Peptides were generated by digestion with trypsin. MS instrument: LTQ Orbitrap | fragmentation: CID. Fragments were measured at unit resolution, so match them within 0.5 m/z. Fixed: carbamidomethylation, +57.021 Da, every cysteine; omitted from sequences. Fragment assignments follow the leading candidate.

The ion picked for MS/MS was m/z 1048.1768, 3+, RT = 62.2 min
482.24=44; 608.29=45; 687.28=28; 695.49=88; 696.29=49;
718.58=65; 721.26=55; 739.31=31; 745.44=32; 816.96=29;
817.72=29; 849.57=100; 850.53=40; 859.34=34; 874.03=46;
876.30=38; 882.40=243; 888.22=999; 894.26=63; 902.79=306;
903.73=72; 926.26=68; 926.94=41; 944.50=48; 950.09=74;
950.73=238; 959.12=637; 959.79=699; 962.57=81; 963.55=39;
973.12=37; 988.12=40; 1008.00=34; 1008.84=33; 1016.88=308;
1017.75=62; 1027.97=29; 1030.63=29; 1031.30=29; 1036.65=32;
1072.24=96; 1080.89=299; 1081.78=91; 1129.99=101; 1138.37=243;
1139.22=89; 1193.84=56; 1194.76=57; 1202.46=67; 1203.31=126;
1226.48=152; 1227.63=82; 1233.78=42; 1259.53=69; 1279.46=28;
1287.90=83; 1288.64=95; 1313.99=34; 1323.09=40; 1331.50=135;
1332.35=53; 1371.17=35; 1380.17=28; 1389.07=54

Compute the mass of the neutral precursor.
3141.509 Da, from (m/z − 1.00728) × 3.

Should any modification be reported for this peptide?
Yes. To report: cyclisation to pyroglutamate on the N-terminus.

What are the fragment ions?
ion	m/z
y8	718.58
y9	849.57
y10	962.57
y13	1233.78
y14^2	695.49
y16^2	816.96
y17^2	874.03
y18^2	902.79
y19^2	959.12
y20^2	1016.88
y21^2	1080.89
y22^2	1138.37
y25^2	1287.90
y26^2	1331.50
y26^3	888.22
b5	482.24
b8	739.31
b12	1226.48
y10 isotope	963.55
b12 isotope	1227.63

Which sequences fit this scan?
{"[Gln->pyro-Glu]-QAIADSGLEDKDIGNNERTGIIMGSGGPSTR": 0.99}

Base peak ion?
Assignment for m/z 888.22: y26^3, i.e. the last 26 residues (SGLEDKDIGNNERTGIIMGSGGPSTR), charge 3+.